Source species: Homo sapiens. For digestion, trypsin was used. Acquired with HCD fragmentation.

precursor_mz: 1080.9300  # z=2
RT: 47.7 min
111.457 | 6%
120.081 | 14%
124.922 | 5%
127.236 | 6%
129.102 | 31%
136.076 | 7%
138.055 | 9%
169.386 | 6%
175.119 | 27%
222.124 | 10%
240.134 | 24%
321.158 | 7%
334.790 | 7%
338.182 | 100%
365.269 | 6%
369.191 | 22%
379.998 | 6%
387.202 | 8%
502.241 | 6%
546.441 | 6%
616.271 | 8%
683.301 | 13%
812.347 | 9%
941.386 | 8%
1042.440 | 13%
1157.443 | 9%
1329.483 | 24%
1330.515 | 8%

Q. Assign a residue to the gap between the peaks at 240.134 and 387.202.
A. With a residue mass of 147.068, phenylalanine (F) matches the gap of 147.068.

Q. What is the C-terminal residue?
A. Arginine, written R.

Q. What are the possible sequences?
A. [-17.0265]-QKFNDSEGDDTEETEDYR, 0.99

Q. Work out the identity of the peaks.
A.
120.081	imm. F
136.076	imm. Y
175.119	y1
222.124	b2-H2O
240.134	b2
321.158	y2-NH3
338.182	y2
369.191	b3-H2O
387.202	b3
616.271	b5
683.301	y5
812.347	y6
941.386	y7
1042.440	y8
1157.443	y9

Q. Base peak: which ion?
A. m/z 338.182 is due to y2, that is, the last 2 residues (YR), charge 1+.

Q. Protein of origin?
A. Bcl-2-associated transcription factor 1 (BCLAF1, Q9NYF8), residues 392 to 409.